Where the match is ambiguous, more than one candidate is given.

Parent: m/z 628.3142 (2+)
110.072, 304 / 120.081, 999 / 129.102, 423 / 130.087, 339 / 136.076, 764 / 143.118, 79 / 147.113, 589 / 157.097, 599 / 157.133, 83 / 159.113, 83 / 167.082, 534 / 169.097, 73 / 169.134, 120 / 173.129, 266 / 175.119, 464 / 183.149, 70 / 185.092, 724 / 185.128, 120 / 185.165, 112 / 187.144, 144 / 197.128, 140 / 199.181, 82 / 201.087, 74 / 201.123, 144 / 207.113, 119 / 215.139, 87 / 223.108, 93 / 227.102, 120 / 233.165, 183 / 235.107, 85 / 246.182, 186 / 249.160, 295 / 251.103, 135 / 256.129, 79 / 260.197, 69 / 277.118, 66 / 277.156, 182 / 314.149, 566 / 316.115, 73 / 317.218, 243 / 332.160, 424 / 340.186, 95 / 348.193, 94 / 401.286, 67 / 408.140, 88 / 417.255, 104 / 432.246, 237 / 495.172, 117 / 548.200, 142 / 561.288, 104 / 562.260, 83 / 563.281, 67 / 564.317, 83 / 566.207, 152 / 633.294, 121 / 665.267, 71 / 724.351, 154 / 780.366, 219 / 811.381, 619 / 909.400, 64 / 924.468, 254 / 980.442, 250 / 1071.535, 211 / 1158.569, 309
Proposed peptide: PSFISYEDAVK
Reliability: 99%
Not ruled out: none
Calculated monoisotopic mass: 1254.6132 Da
Error: +0.5 ppm
Share of listed intensity explained: 68%
Cleavages seen: 10 of 10
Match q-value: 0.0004
Precursor neutral mass: 1254.614 Da
Residues the ladder does not order: none
Peak annotations: 120.081 [F immonium], 129.102 [y1-18], 130.087 [y1-17], 136.076 [Y immonium], 147.113 [y1], 157.097 [a2], 167.082 [b2-18], 173.129 [int. IS-28], 185.092 [b2], 201.123 [int. IS], 207.113 [int. SF-28], 223.108 [int. SY-28], 235.107 [int. SF], 246.182 [y2], 251.103 [int. SY], 314.149 [b3-18], 316.115 [int. EDA], 317.218 [y3], 332.160 [b3], 348.193 [int. SFI], 408.140 [int. YED], 432.246 [y4], 495.172 [int. SYED], 561.288 [y5], 724.351 [y6], 811.381 [y7], 924.468 [y8], 1071.535 [y9], 1158.569 [y10]

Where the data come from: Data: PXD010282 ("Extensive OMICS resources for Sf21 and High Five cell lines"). Species listed for the study: Spodoptera frugiperda and Trichoplusia ni. Experimental condition: strain: Sf21; material: cells; extract: tryptic peptides, high pH reversed-phase prefractionated; method: MaxQuant Andromeda peak list, HCD FTMS. Peptides were generated by digestion with trypsin. Fragment peaks have been charge-reduced to 1+ wherever their charge could be determined.